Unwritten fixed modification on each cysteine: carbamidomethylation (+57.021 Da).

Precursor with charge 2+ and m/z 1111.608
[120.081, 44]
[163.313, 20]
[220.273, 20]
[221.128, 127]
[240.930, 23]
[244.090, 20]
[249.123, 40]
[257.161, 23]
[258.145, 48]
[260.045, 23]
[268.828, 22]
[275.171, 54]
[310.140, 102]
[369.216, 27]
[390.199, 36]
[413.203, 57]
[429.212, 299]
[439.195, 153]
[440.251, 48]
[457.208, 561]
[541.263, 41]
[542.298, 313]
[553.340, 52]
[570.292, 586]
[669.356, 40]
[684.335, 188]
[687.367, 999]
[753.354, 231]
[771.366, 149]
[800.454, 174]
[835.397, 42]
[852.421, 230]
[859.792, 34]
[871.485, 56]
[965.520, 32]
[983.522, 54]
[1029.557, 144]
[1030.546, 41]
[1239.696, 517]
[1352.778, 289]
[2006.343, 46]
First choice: (pyro)-QPTFINSVLPISAALPSLDQK (99%)
Chemical formula: C102H164N24O31 | Calculated mass: 2221.1994 Da | Matched intensity: 94% | Bonds covered: 13 of 20 | Species: Homo sapiens | Precursor neutral mass: 2221.201 Da | Order not fixed by the main ion series: Q1-T3, P10-I11, S12-A13, P16-L18, Q20-K21
Fragment assignments:
687.367 y(6)+
570.292 b(5)+
457.208 b(4)+
1239.696 y(12)+
542.298 a(5)+
429.212 a(4)+
1352.778 y(13)+
753.354 b(7)-H2O+
852.421 b(8)-H2O+
684.335 b(6)+
800.454 y(7)+
439.195 b(4)-H2O+
771.366 b(7)+
1029.557 y(10)+
221.128 int. TF-CO
310.140 b(3)+
413.203 int. PSLD
871.485 y(8)+
275.171 y(2)+
983.522 b(9)+
258.145 y(2)-NH3+
440.251 int. PISAA
120.081 immonium F
541.263 int. PSLDQ
669.356 y(6)-H2O+
249.123 int. TF
390.199 y(3)+
369.216 int. PISA
257.161 y(2)-H2O+

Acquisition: The sample originates from Homo sapiens. The peptide ions were fragmented by HCD.